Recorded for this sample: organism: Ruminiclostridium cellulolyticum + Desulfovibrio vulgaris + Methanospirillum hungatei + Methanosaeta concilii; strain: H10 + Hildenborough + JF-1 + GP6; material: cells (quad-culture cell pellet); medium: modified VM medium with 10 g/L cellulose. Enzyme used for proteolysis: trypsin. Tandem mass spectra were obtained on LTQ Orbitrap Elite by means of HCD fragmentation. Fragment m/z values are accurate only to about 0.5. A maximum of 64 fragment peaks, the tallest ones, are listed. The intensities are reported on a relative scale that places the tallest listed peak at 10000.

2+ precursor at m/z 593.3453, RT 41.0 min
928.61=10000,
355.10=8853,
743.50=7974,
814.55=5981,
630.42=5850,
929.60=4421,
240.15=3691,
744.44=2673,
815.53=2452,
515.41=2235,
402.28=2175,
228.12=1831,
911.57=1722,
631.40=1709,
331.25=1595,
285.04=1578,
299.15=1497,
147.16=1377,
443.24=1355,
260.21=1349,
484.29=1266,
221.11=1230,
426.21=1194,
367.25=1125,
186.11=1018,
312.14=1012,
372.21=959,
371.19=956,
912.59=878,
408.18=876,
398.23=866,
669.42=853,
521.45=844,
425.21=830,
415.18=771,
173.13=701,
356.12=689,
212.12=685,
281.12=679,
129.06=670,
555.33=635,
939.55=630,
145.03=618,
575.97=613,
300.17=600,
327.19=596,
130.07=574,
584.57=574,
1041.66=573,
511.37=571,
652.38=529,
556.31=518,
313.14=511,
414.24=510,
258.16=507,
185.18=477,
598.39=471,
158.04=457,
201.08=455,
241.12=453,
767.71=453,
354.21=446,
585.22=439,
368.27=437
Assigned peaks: 147.16 (y1 +K), 228.12 (b2 +KV), 327.19 (b3 +V), 555.33 (b5 +EV), 911.57 (b8 +DLQ), 129.06 (y1-H2O), 258.16 (y2-NH3), 652.38 (b6-H2O), 299.15 (a3), 584.57 (p-H2O(2+)), 912.59 (b8 M+1)
Match: KVVEVDLQQK, more likely than not; else KQDIVLDNLK, less likely
Different peptides fit this precursor.
Neutral mass: 1184.676 Da